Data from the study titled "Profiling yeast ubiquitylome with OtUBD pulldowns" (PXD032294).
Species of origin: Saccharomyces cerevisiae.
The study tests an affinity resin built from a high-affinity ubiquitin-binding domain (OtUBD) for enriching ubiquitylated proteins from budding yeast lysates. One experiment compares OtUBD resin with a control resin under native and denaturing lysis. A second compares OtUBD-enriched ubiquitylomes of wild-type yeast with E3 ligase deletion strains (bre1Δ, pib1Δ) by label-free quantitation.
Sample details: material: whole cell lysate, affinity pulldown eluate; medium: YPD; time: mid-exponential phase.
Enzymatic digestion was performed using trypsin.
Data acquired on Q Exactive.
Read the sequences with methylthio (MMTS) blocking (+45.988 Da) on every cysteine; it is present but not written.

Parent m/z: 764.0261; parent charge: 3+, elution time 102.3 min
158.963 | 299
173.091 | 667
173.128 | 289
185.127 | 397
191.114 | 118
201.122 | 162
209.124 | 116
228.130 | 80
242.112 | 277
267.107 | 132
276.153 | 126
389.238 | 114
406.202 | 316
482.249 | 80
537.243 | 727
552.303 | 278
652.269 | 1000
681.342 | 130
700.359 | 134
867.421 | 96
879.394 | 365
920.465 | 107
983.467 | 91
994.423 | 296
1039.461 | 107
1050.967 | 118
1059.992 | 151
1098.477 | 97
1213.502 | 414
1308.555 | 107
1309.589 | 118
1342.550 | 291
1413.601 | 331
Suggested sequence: TASIETLHESNLDNLDMGSSR (confidence 90%)
Modified residues: none | Theoretical neutral mass: 2289.0543 Da | Precursor mass error: +0.9 ppm | Cleavages seen: 6 of 20 | Protein: Uncharacterized protein YBR071W (YBR071W, P38243) | Position in protein: 184-204 | Precursor neutral mass: 2289.056 Da | Order not fixed by the main ion series: T1-A2, S3-L12, N14-L15, G18-R21
Identified fragments: y4 = 406.202, y5 = 537.243, y6 = 652.269, y8 = 879.394, y9 = 994.423, b2 = 173.091, y19-NH3(2+) = 1050.967, b3-H2O = 242.112, internal SI-CO = 173.128, internal SI = 201.122, internal HE = 267.107
Likely interfering peptide: LAEDDDWEYIEK (2+), giving b2 = 185.127, y2 = 276.153, y3 = 389.238, y4 = 552.303, y5 = 681.342, y6 = 867.421